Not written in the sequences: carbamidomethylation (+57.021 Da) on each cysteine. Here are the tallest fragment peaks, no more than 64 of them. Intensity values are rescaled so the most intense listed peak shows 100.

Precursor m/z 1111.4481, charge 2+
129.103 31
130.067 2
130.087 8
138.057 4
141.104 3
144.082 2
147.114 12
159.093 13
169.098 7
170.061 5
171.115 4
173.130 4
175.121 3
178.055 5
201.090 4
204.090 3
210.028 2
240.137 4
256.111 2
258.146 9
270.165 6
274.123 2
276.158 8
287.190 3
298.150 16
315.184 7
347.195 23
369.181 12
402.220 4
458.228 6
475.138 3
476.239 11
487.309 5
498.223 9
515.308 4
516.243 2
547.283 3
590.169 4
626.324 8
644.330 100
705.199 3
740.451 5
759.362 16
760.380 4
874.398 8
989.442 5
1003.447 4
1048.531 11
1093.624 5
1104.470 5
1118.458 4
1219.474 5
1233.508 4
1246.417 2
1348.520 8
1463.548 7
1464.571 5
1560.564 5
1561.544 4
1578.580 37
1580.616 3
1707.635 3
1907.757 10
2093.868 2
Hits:
- KWSLEDDDDDEDDPAEAEK, 0.99
PTMs: none | Formula: C91H132N22O43 | Error: -0.1 ppm | Share of listed intensity explained: 82% | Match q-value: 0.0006 | Protein match: Probable ATP-dependent RNA helicase DDX46 (DDX46, Q7L014) | Residues: 197-215 | Organism: Homo sapiens | Precursor neutral mass: 2220.882 Da | Order not shown by the fragments: K1-W2
Interpreted peaks:
129.103  y1-H2O+
130.087  y1-NH3+
141.104  int(PA-CO)
147.114  y1+
159.093  W immonium
169.098  int(PA)
201.090  int(AE)
256.111  int(WS-H2O)
258.146  y2-H2O+
274.123  int(WS)
276.158  y2+
287.190  a2+
298.150  b2-NH3+
315.184  b2+
347.195  y3+
369.181  int(PAEA)
402.220  b3+
458.228  y4-H2O+
476.239  y4+
487.309  a4+
498.223  int(PAEAE)
515.308  b4+
547.283  y5+
626.324  b5-H2O+
644.330  b5+
759.362  b6+
874.398  b7+
989.442  b8+
1003.447  y9+
1104.470  b9+
1118.458  y10+
1219.474  b10+
1233.508  y11+
1348.520  b11+
1463.548  b12+
1560.564  b13-H2O+
1561.544  b13-NH3+
1578.580  b13+
1707.635  y15+
1907.757  y17+

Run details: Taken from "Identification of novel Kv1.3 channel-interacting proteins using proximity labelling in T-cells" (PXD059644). Sample species: Homo sapiens. Sample conditions: strain: Jurkat clone E6-1; material: cells; medium: RPMI-1640 with 10% FBS. For digestion, trypsin was used. The data come from Q Exactive. Processing: isotope clusters collapsed and converted to charge 1; other peaks left as measured.